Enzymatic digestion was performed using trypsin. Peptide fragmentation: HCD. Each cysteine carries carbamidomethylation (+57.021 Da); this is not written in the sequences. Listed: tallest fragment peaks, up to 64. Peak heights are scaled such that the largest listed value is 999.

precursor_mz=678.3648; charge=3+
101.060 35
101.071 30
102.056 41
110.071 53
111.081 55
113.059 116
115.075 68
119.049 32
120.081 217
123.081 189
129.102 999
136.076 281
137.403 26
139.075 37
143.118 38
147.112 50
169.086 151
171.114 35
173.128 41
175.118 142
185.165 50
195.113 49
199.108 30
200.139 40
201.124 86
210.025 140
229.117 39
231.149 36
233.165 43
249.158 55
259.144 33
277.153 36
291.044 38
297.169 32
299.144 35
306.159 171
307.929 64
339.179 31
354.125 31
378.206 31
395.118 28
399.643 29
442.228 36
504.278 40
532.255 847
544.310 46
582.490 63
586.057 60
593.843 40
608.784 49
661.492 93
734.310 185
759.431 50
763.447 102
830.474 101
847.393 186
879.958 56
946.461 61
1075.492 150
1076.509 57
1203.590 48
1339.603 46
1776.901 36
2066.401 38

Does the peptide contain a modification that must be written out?
Negative.

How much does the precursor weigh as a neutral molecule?
The value is 2032.073 Da, the product of (m/z − 1.00728) and 3.

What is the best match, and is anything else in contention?
KFIDIAAAKEVLSDPEMR, 99%

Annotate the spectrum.
532.26 (y(4)+), 120.08 (immonium F), 847.39 (y(7)+), 734.31 (y(6)+), 306.16 (y(2)+), 1075.49 (y(9)+), 175.12 (y(1)+), 830.47 (b(8)+), 946.46 (y(8)+), 759.43 (b(7)+), 1203.59 (y(10)+), 544.31 (b(10)++), 102.06 (immonium E), 593.84 (b(11)++), 504.28 (b(4)+), 259.14 (b(2)-NH3+)

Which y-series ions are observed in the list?
y1, y2, y4, y6, y7, y8, y9 and y10.

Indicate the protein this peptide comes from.
DnaJ homolog subfamily C member 3 (DNAJC3, Q13217), residues 438 to 455.